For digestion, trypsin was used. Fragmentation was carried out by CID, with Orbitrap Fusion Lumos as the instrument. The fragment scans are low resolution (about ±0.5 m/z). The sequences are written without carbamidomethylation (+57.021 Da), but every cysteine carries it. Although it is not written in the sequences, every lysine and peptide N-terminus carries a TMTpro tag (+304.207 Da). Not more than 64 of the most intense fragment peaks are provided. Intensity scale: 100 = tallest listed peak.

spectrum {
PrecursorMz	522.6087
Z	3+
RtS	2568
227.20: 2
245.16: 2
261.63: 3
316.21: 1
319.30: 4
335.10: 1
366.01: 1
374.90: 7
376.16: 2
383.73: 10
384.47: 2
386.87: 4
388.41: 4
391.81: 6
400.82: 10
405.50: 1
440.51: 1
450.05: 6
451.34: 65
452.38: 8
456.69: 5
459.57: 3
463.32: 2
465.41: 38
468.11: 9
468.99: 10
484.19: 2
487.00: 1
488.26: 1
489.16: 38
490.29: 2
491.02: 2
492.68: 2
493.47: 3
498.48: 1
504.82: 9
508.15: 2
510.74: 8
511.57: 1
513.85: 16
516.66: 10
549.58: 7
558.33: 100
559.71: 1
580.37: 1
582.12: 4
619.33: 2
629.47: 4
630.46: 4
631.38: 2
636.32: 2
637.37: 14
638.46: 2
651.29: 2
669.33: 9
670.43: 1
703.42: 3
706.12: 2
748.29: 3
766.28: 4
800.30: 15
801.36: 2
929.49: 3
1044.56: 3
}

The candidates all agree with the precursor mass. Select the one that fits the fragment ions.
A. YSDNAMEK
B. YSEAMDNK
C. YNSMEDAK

C, which is YNSMEDAK.

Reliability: confident
Peak labels: 261.63 y2^2 | 319.30 y3^2 | 383.73 y4^2 | 391.81 b4-18^2 | 400.82 b4^2 | 451.34 y1 | 452.38 y1 M+1 | 465.41 b5^2 | 468.11 b1 | 492.68 y6^2 | 513.85 b6-18^2 | 516.66 prec-18^3 | 558.33 b7^2 | 582.12 b2 | 619.33 y3-18 | 637.37 y3 | 638.46 y3 M+1 | 651.29 b3-18 | 669.33 b3 | 670.43 b3 M+1 | 766.28 y4 | 800.30 b4 | 801.36 b4 M+1 | 929.49 b5 | 1044.56 b6